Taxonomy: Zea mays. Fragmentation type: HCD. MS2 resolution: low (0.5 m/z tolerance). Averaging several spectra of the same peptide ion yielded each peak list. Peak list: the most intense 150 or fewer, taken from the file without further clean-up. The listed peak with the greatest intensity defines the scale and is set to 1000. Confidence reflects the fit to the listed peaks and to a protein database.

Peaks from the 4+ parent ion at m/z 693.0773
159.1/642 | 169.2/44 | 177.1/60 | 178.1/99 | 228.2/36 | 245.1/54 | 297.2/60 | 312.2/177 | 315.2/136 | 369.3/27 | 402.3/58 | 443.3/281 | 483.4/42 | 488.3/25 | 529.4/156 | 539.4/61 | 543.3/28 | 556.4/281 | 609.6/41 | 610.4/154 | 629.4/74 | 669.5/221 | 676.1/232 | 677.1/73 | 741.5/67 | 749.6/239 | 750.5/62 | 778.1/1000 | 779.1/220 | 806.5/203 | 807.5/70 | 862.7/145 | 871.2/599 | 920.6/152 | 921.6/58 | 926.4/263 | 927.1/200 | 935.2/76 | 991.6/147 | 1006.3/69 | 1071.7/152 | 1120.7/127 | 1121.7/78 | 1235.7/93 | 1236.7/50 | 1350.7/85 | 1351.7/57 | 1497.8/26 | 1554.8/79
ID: DAGATLVIC(+57.02)QWGFDDEANHLLMHR 99%
Calculated mass: 2768.2799 Da | Explained intensity: 82% | Bond coverage: 18 of 23
Annotation: y2 312.2, y3 443.3, y4 556.4, y5 669.5, y6 806.5, y7 920.6, y8 991.6, y9 1120.7, y10 1235.7, y11 1350.7, y11^2+ 676.1, y12 1497.8, y12^2+ 749.6, y13 1554.8, y13^2+ 778.1, y14^2+ 871.2, y15^2+ 935.2, y17^2+ 1071.7, b4 315.2, b6 529.4, b8 741.5, y4-NH3 539.4, b2-H2O 169.2, b4-H2O 297.2, b7-H2O 610.4, y15-H2O^2+ or y15-NH3^2+ 926.4, imm. W 159.1, y6 isotope 807.5, y7 isotope 921.6, y9 isotope 1121.7, y10 isotope 1236.7, y11 isotope 1351.7